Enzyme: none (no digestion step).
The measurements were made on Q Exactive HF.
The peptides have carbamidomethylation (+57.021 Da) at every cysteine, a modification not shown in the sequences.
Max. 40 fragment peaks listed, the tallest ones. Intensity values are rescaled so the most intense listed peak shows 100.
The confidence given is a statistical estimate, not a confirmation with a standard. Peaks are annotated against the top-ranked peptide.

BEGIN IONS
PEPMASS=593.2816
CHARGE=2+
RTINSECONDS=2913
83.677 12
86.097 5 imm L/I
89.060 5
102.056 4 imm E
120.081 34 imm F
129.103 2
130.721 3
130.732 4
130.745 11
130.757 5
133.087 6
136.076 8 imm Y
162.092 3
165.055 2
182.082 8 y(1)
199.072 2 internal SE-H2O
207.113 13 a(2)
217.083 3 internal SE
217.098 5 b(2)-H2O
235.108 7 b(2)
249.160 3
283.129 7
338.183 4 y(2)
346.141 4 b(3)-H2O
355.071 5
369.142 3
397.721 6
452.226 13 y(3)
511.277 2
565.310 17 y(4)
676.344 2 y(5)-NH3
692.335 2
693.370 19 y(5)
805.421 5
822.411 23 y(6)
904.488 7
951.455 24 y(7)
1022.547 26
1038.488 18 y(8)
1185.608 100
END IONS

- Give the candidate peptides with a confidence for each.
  {"FSEEQLNRY": "99%"}

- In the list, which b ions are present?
  b2.

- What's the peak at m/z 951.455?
  m/z 951.455, ion y(7), the last 7 residues (EEQLNRY), charge 1+.

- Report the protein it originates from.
  Transcription initiation factor TFIID subunit 11 (TAF11, Q15544), residues 113 to 121.

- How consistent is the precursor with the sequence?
  Against the calculated m/z of 593.2804, the error is +2.1 ppm.